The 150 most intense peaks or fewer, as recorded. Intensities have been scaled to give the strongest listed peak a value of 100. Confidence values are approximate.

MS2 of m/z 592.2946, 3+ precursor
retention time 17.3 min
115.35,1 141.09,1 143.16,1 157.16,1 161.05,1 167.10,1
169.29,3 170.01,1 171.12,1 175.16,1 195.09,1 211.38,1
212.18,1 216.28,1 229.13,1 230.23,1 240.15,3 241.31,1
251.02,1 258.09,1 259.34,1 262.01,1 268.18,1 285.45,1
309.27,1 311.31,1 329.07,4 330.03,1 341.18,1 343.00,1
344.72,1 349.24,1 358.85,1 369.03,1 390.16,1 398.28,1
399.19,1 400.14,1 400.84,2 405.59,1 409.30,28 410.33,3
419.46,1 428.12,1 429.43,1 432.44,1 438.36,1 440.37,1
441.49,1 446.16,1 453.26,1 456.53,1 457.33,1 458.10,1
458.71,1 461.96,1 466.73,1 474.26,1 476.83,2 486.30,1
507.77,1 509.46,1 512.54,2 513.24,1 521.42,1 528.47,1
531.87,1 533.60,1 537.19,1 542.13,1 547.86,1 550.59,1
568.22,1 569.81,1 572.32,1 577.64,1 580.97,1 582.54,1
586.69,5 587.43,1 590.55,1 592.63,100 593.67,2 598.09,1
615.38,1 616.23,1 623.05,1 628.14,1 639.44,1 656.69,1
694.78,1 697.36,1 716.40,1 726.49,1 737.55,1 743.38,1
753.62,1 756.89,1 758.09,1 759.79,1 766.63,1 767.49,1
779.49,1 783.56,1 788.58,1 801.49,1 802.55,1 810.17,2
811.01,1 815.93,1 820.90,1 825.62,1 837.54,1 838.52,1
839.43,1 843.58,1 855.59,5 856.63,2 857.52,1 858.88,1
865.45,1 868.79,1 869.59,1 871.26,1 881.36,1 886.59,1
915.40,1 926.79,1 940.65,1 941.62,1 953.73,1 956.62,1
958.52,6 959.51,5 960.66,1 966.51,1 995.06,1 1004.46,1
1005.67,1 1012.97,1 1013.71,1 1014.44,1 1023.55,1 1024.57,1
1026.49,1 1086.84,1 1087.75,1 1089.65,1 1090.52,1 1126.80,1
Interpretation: RTEVEVEDERGNVSR (firm, 99%)
Formula: C70H119N25O29 | Calculated mass: 1773.8606 Da | Precursor neutral mass: 1773.862 Da | Residues the ladder does not order: T2-E5, V6-E7, R10-S14
What each peak is: y1+ 175.16, y6++ 344.72, y7++ 409.30, y10++ 580.97, y14++ 810.17, b5+ 615.38, b7+ 843.58, b8+ 958.52, b2-H2O+ 240.15, b6-NH3+ 697.36, parent-H2O+++ 586.69

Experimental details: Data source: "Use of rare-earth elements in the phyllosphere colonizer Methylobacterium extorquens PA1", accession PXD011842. The analysed material came from Methylorubrum extorquens PA1. Conditions of this sample: strain: PA1; material: bacterial cells; setting: in planta (Arabidopsis thaliana phyllosphere). The protease here was trypsin. The peptide ions were fragmented by HCD; the mass spectrometer was Orbitrap Fusion. Fragments were measured at unit resolution, so match them within 0.5 m/z.